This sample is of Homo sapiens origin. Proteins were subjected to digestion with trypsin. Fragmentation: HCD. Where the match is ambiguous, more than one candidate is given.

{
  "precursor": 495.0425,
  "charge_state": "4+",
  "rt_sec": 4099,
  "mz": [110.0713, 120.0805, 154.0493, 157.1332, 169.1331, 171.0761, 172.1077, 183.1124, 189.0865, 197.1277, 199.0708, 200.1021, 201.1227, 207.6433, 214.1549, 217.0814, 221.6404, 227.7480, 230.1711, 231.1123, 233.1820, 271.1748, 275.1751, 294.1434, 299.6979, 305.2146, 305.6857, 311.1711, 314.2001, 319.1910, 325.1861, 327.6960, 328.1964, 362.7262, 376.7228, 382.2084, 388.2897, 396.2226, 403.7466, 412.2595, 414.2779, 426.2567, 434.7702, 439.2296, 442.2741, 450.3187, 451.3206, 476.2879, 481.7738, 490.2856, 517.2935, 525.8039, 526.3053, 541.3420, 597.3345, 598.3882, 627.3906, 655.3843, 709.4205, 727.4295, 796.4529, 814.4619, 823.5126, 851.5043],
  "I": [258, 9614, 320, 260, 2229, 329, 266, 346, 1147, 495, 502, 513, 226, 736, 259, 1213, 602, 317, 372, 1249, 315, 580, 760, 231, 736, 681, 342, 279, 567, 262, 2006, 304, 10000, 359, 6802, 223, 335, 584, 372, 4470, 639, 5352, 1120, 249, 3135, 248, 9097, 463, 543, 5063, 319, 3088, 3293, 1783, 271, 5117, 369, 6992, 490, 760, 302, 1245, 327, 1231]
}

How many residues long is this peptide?
Residues: 12.

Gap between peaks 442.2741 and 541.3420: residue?
The step is 99.0679; valine (V) has residue mass 99.0684 and matches it.

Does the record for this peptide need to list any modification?
Yes, a TMTpro tag on the N-terminus and a TMTpro tag on K12.

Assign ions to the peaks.
- 110.07: imm. H
- 120.08: imm. F
- 169.13: PV-CO internal
- 172.11: QA-CO internal
- 183.11: LS-H2O internal
- 189.09: SE-CO internal
- 197.13: PV internal
- 199.07: SE-H2O internal
- 200.10: QA internal
- 201.12: LS internal
- 217.08: SE internal
- 221.64: b1++
- 271.17: b2++
- 299.70: y2++
- 305.21: tag ion
- 311.17: VNP internal
- 319.19: b3-H2O++
- 325.19: PVQ internal
- 328.20: b3++
- 376.72: b4++
- 396.22: PVQA internal
- 414.28: a1
- 426.26: b5++
- 439.23: NPVQ internal
- 442.27: b1
- 451.32: y1
- 481.77: b6-NH3++
- 490.29: b6++
- 517.29: b7-NH3++
- 525.80: b7++
- 526.31: b7++ isotope
- 541.34: b2
- 598.39: y2
- 627.39: a3
- 655.38: b3
- 709.42: y3-H2O
- 727.43: y3
- 796.45: y4-H2O
- 814.46: y4
- 823.51: a5
- 851.50: b5

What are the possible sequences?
{"[TMTpro]-HVNPVQALSEFK[TMTpro]": "99%"}

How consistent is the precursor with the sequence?
Theory gives m/z 495.0408; the error is then +3.5 ppm.